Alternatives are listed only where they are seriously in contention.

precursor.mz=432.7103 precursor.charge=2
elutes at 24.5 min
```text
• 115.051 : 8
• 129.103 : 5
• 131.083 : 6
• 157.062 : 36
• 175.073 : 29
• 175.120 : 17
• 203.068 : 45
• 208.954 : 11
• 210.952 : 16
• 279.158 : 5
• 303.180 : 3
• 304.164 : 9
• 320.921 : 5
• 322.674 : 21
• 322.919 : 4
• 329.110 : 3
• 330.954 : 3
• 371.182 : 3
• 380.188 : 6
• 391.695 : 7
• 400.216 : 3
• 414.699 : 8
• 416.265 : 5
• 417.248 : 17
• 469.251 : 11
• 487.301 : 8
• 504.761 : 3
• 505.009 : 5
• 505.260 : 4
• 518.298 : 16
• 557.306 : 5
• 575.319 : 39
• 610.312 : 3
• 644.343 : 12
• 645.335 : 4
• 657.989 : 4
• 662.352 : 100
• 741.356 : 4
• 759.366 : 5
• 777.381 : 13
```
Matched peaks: {"175.073": "a2", "175.120": "y1", "203.068": "b2", "279.158": "y5-18^2", "304.164": "y2", "322.674": "y6-18^2", "329.110": "b4-18", "380.188": "y7-18^2", "417.248": "y3", "518.298": "y4", "557.306": "y5-18", "575.319": "y5", "644.343": "y6-18", "662.352": "y6", "759.366": "y7-18", "777.381": "y7"}
What it could be:
1. SDSGTLER (99%)
Molecular formula: C33H57N11O16 | Monoisotopic mass: 863.3985 Da | Intensity explained: 67% | Source protein: Rho GTPase-activating protein 17 (ARHGAP17, Q68EM7) | Taxon: Homo sapiens | Stretches of unproven order: none

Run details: Sample organism: Homo sapiens. How were the ions fragmented? By HCD.